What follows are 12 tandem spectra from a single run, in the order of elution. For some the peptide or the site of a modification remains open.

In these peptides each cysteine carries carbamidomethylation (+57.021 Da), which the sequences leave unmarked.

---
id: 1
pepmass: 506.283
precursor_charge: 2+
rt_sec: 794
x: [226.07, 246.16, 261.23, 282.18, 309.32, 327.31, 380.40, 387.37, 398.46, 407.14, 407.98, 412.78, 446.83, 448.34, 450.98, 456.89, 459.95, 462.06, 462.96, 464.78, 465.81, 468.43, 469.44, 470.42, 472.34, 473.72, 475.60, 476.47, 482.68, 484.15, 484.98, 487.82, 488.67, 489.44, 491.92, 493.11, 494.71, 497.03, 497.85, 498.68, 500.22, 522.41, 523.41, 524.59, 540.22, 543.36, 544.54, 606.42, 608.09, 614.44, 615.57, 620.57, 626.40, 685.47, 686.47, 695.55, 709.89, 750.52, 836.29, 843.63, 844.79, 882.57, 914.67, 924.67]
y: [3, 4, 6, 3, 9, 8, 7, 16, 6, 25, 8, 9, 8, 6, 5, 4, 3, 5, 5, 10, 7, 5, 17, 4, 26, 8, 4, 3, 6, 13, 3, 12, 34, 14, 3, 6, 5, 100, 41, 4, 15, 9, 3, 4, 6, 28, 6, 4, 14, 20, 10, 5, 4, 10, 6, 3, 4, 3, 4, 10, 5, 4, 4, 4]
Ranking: {"PAGTAAAPVRT": "99%"}
Theoretical neutral mass: 1010.5509 Da
Ion assignments: [(309.32, "b4-H2O"), (327.31, "b4"), (469.44, "b6"), (470.42, "b6 M+1"), (472.34, "y4"), (497.03, "prec-H2O²⁺"), (522.41, "b7-H2O"), (523.41, "b7-H2O M+1"), (543.36, "y5"), (544.54, "y5 M+1"), (614.44, "y6"), (615.57, "y6 M+1"), (685.47, "y7"), (843.63, "y9"), (844.79, "y9 M+1"), (914.67, "y10")]

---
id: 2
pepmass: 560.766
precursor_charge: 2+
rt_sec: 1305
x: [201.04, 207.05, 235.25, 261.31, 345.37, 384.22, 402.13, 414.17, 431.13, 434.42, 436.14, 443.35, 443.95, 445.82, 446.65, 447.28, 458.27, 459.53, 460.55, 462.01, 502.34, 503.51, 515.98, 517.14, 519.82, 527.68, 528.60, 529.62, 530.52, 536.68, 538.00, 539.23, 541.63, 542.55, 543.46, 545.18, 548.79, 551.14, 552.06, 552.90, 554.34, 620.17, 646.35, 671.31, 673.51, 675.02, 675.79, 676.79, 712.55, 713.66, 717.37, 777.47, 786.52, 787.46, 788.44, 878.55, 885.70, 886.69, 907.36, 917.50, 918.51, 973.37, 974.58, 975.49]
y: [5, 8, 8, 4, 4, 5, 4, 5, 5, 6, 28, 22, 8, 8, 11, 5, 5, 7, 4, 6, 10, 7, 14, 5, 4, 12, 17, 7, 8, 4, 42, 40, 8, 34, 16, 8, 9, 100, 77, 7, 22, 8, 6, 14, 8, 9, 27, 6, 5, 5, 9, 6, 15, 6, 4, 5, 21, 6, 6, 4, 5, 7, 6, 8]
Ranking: {"SFVDSHWNK at M+1": "99%"}
Theoretical neutral mass: 1118.5145 Da
Ion assignments: [(207.05, "a2"), (235.25, "b2"), (261.31, "y2"), (443.35, "y7²⁺"), (447.28, "y3"), (551.14, "prec-H2O²⁺"), (671.31, "y5"), (673.51, "b6"), (786.52, "y6"), (787.46, "y6 M+1"), (885.70, "y7"), (886.69, "y7 M+1")]

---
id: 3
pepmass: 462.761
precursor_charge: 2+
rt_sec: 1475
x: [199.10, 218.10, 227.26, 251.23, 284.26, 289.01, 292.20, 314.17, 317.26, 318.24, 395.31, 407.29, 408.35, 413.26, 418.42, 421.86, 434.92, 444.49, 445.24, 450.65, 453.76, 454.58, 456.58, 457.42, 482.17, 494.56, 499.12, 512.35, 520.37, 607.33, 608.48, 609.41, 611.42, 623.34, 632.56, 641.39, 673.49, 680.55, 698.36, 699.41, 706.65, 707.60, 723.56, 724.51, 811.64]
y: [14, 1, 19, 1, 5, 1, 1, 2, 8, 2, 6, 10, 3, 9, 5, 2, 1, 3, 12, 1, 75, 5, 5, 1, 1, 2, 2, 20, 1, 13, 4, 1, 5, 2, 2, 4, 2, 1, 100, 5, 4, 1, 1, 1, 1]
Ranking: {"IISVVEGHA": "99%"}
Theoretical neutral mass: 923.5076 Da
Ion assignments: [(199.10, "a2"), (227.26, "b2 or y2"), (284.26, "y3"), (314.17, "b3"), (413.26, "y4 or b4"), (453.76, "prec-H2O²⁺"), (512.35, "y5 or b5"), (611.42, "y6"), (623.34, "b6-H2O"), (641.39, "b6"), (698.36, "y7"), (699.41, "y7 M+1")]

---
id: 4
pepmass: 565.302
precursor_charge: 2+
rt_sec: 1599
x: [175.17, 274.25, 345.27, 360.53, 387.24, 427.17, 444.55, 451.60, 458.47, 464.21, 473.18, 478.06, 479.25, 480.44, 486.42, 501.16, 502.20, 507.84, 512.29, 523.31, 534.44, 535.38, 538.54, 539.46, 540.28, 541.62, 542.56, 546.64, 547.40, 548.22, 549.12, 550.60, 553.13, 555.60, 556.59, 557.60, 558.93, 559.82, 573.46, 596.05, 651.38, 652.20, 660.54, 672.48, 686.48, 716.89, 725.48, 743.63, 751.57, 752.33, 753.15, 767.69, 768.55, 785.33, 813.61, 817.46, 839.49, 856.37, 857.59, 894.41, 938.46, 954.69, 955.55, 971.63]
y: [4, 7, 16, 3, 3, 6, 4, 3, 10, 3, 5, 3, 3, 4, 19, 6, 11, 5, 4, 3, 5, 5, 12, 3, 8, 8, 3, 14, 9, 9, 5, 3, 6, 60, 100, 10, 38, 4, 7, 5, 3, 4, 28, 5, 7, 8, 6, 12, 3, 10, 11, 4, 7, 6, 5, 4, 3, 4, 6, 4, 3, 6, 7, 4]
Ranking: {"SANNGLDIAVR": "99%"}
Theoretical neutral mass: 1128.5887 Da
Ion assignments: [(175.17, "y1"), (274.25, "y2"), (345.27, "y3"), (387.24, "b4"), (427.17, "b5-NH3"), (458.47, "y4"), (486.42, "y9²⁺"), (540.28, "b6-NH3"), (556.59, "prec-H2O²⁺"), (573.46, "y5"), (672.48, "b7"), (686.48, "y6"), (725.48, "y7-H2O"), (743.63, "y7"), (857.59, "y8"), (938.46, "b10-NH3"), (955.55, "b10"), (971.63, "y9")]

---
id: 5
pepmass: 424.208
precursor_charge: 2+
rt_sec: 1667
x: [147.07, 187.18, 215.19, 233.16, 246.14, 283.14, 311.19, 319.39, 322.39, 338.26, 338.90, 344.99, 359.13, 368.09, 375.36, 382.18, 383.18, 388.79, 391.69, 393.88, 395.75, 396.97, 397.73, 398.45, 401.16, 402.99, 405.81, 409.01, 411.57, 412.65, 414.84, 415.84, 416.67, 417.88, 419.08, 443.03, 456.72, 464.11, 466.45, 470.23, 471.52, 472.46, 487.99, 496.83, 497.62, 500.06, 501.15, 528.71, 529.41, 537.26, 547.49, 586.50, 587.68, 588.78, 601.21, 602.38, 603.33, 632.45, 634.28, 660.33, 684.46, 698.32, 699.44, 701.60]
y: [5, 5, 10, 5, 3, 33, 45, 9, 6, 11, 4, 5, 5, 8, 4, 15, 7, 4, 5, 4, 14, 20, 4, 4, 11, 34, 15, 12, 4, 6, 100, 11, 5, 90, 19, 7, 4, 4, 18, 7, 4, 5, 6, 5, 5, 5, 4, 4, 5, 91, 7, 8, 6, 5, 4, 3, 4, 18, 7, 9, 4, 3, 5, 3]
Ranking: {"YFAFGSR": "95%"}
Theoretical neutral mass: 846.4024 Da
Ion assignments: [(283.14, "a2"), (311.19, "b2"), (319.39, "y3"), (382.18, "b3"), (414.84, "prec-H2O²⁺"), (466.45, "y4"), (529.41, "b4"), (537.26, "y5"), (586.50, "b5"), (684.46, "y6")]

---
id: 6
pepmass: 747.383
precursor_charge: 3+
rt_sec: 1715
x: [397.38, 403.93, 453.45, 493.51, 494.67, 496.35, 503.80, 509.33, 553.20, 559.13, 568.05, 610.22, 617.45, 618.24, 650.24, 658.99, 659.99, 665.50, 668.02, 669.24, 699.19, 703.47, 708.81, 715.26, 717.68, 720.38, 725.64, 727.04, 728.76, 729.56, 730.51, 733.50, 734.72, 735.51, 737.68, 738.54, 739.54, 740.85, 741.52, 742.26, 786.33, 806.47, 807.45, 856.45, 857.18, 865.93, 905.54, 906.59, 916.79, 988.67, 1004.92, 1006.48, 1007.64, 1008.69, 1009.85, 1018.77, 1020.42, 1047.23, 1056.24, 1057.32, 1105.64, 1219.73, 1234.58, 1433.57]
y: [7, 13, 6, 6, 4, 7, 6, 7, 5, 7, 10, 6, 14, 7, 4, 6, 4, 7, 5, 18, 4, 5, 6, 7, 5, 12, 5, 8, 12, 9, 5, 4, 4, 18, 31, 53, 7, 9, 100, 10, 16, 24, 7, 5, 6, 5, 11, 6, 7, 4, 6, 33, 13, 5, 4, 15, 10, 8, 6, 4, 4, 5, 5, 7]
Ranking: {"SGTGPKPIPGQNVTVHCTGFGK at M+1": "99%"}
Theoretical neutral mass: 2238.1215 Da
Ion assignments: [(403.93, "y7²⁺"), (503.80, "y9²⁺"), (509.33, "y5"), (568.05, "b12²⁺"), (617.45, "b13²⁺"), (668.02, "b14²⁺"), (669.24, "y6"), (717.68, "b15²⁺"), (720.38, "b8-H2O"), (738.54, "b8"), (739.54, "b8 M+1"), (741.52, "prec-H2O³⁺"), (786.33, "b16²⁺"), (806.47, "y7"), (807.45, "y7 M+1"), (856.45, "y16²⁺"), (865.93, "b17²⁺"), (905.54, "y8"), (906.59, "y8 M+1"), (916.79, "b18²⁺"), (1006.48, "y9"), (1007.64, "y9 M+1"), (1018.77, "b20²⁺"), (1020.42, "b11"), (1047.23, "b21²⁺"), (1105.64, "y10"), (1219.73, "y11")]

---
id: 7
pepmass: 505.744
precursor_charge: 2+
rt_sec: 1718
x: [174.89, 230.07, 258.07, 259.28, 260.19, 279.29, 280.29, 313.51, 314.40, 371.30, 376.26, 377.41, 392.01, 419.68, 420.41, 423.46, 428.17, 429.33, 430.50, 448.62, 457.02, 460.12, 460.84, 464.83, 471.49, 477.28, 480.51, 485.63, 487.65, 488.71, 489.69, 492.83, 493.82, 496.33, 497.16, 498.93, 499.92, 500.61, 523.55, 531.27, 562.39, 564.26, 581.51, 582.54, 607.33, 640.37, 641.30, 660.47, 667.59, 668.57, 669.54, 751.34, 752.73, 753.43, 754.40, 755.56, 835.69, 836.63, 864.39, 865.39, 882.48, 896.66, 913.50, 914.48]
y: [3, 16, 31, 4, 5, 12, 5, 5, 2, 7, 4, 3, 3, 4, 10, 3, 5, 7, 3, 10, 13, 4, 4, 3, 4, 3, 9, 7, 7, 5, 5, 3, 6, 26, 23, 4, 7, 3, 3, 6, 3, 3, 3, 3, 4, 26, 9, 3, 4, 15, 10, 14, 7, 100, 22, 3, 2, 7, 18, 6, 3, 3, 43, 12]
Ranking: {"PCLCGYLK": "99%"}
Theoretical neutral mass: 1009.4725 Da
Ion assignments: [(230.07, "a2"), (258.07, "b2"), (260.19, "y2"), (371.30, "b3"), (423.46, "y3"), (480.51, "y4"), (531.27, "b4"), (640.37, "y5"), (641.30, "y5 M+1"), (751.34, "b6"), (753.43, "y6"), (754.40, "y6 M+1"), (864.39, "b7"), (865.39, "b7 M+1"), (913.50, "y7"), (914.48, "y7 M+1")]

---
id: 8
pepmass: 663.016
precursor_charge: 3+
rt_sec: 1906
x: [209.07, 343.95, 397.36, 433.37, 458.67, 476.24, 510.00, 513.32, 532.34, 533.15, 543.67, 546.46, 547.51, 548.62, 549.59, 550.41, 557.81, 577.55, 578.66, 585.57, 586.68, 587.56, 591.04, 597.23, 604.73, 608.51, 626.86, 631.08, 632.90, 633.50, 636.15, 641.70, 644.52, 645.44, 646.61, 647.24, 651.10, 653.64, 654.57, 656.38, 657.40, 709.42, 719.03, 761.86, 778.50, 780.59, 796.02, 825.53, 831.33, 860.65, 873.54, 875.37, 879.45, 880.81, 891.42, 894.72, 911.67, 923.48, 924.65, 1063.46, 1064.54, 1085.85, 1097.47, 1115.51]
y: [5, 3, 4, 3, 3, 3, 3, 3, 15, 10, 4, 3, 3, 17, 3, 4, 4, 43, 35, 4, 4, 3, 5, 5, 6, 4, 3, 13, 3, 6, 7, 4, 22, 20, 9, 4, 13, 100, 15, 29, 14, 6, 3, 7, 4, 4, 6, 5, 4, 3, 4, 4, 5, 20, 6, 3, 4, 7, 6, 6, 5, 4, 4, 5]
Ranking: no peptide assigned

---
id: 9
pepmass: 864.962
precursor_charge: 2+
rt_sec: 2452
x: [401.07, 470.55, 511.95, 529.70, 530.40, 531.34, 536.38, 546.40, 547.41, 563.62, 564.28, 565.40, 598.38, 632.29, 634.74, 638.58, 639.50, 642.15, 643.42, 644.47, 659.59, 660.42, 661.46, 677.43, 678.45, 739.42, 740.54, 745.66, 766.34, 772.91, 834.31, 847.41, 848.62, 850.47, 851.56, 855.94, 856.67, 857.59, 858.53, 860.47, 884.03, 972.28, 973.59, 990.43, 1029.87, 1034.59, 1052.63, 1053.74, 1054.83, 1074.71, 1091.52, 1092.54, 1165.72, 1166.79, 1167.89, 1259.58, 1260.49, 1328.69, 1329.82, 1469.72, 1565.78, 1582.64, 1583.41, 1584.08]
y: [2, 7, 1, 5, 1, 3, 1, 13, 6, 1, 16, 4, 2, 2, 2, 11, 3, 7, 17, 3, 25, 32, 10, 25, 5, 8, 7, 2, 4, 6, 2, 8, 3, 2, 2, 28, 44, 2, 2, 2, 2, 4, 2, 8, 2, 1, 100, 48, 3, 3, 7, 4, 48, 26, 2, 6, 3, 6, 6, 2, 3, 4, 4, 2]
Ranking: {"ANNTYLPSETPAPLLK": "99%"}
Theoretical neutral mass: 1727.9094 Da
Ion assignments: [(470.55, "y4"), (546.40, "b5-H2O"), (564.28, "b5"), (565.40, "b5 M+1"), (638.58, "y6"), (639.50, "y6 M+1"), (659.59, "b6-H2O"), (660.42, "b6-NH3"), (661.46, "b6-NH3 M+1"), (677.43, "b6"), (678.45, "b6 M+1"), (739.42, "y7"), (855.94, "prec-H2O²⁺"), (990.43, "b9"), (1052.63, "y10"), (1053.74, "y10 M+1"), (1091.52, "b10"), (1092.54, "b10 M+1"), (1165.72, "y11"), (1166.79, "y11 M+1"), (1259.58, "b12"), (1260.49, "b12 M+1"), (1469.72, "b14"), (1565.78, "b15-NH3")]

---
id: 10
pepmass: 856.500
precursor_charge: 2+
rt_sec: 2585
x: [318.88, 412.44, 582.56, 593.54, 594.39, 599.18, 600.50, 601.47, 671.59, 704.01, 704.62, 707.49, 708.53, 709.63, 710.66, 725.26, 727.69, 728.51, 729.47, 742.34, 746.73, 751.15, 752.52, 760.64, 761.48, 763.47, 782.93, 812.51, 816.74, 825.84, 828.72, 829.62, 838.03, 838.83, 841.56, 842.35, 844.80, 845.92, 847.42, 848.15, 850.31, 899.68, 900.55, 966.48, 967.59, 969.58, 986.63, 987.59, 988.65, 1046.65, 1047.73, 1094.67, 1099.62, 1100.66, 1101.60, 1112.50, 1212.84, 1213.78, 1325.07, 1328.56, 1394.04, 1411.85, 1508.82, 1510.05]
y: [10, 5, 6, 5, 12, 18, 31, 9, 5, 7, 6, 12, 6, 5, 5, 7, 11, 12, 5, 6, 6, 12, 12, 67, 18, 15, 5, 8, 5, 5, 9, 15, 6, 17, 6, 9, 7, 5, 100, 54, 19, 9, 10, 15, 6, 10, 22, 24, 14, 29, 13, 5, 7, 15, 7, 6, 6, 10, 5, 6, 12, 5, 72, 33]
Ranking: {"SVALQLISATKPLAN(+0.98)GK": "98%"}
Theoretical neutral mass: 1710.9880 Da
Ion assignments: [(594.39, "b6-H2O"), (600.50, "y6"), (601.47, "y6 M+1"), (671.59, "y13²⁺"), (707.49, "b7-H2O"), (728.51, "y7"), (729.47, "y7 M+1"), (763.47, "y15²⁺"), (812.51, "b8"), (829.62, "y8"), (847.42, "prec-H2O²⁺"), (900.55, "y9"), (966.48, "b10-H2O"), (969.58, "y10-H2O"), (987.59, "y10"), (988.65, "y10 M+1"), (1094.67, "b11-H2O"), (1100.66, "y11"), (1101.60, "y11 M+1"), (1213.78, "y12"), (1394.04, "b14"), (1508.82, "b15")]

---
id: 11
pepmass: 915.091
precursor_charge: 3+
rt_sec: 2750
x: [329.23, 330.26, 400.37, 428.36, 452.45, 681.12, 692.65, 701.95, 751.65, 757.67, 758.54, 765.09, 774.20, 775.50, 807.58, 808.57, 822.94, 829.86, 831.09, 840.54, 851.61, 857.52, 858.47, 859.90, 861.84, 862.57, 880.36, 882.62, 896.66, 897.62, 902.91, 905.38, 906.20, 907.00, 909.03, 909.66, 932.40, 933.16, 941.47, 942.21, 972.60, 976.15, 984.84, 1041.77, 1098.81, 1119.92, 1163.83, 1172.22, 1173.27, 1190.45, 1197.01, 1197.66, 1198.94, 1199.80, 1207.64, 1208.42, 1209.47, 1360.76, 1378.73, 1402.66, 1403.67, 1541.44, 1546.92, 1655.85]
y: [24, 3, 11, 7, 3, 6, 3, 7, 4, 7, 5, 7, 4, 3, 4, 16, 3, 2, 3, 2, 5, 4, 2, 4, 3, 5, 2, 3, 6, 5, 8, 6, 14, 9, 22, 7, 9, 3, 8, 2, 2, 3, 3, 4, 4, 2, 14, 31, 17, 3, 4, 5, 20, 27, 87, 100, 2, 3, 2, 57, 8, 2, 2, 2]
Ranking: {"HWVTLNEPYGYSVN(+0.98)GYSGGNFAPGR": "90%"}
Theoretical neutral mass: 2742.2463 Da
Ion assignments: [(329.23, "y3"), (400.37, "y4"), (692.65, "y14²⁺"), (775.50, "y8"), (859.90, "b15²⁺"), (880.36, "b7"), (909.03, "prec-H2O³⁺"), (932.40, "y18²⁺ or b16-H2O²⁺"), (941.47, "b16²⁺"), (984.84, "b17²⁺"), (1163.83, "b21-H2O²⁺"), (1172.22, "b21²⁺"), (1198.94, "b22-H2O²⁺"), (1208.42, "b22²⁺"), (1360.76, "b11")]

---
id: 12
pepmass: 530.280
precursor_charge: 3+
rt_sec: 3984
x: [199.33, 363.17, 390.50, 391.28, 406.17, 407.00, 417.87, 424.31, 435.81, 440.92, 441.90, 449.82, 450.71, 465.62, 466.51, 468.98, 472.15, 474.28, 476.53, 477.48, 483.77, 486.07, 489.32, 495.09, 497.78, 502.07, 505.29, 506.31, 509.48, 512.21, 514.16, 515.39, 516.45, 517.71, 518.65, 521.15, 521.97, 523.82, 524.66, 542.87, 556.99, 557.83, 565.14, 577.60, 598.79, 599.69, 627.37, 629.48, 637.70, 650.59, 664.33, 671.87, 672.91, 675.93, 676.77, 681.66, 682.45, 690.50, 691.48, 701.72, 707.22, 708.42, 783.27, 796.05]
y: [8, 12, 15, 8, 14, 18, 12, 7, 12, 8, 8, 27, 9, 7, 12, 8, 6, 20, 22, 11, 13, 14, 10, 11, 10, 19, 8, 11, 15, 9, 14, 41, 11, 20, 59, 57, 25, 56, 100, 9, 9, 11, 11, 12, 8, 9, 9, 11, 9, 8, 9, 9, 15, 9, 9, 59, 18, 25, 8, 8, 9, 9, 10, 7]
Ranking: {"LLDPITTGSGNEDKK at M+1": "30%", "none of these": "70%"}
Ion assignments: [(406.17, "b8²⁺"), (417.87, "y8²⁺"), (449.82, "b9²⁺"), (518.65, "y10²⁺"), (523.82, "prec-H2O³⁺"), (681.66, "y13²⁺"), (690.50, "y6"), (691.48, "y6 M+1")]

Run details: The sample: organism: Glycine max. Proteins were digested with trypsin. The instrument used was LTQ Orbitrap. Low-resolution MS/MS; allow 0.5 m/z on fragment masses.